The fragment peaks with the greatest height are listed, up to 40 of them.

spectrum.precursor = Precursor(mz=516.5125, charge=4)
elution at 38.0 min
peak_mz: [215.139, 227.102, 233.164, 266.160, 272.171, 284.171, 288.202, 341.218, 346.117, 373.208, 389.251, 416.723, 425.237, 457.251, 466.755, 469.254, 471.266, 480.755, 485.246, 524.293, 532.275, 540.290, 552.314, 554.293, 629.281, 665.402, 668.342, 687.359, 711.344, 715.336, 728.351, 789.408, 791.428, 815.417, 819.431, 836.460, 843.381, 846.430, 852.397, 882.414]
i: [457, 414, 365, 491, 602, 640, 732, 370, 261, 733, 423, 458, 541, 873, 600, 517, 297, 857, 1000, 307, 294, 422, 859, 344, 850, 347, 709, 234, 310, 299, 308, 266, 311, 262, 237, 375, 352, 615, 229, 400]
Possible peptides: {"RRVEYQQFLDVC[+57.0215]GQHK": "99%"}
Elemental formula: C89H139N29O26S; From protein: Paraflagellar rod protein 2C (LMXM_16_1430, E9AQV6)
Fragment matches: 266.160 is y2-H2O, 284.171 is y2, 346.117 is int. C[+57.0215]GQ, 416.723 is b6^2+, 469.254 is y4, 480.755 is b7^2+, 524.293 is b4-NH3, 532.275 is b12^3+, 554.293 is b8^2+, 629.281 is y5, 668.342 is b10^2+, 687.359 is b5-NH3, 728.351 is y6, 815.417 is b6-NH3, 843.381 is y7

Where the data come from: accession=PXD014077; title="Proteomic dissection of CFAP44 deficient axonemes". Source species: Leishmania mexicana MHOM/GT/2001/U1103. The sample: strain: MHOM/GT/2001/U1103 Cas9 T7; material: flagellar skeletons (axonemes) of promastigotes; genotype: parental (Cas9 T7); extract: detergent- and salt-insoluble flagellar skeleton fraction. Protein cleavage by trypsin. These are HCD spectra acquired on Q Exactive.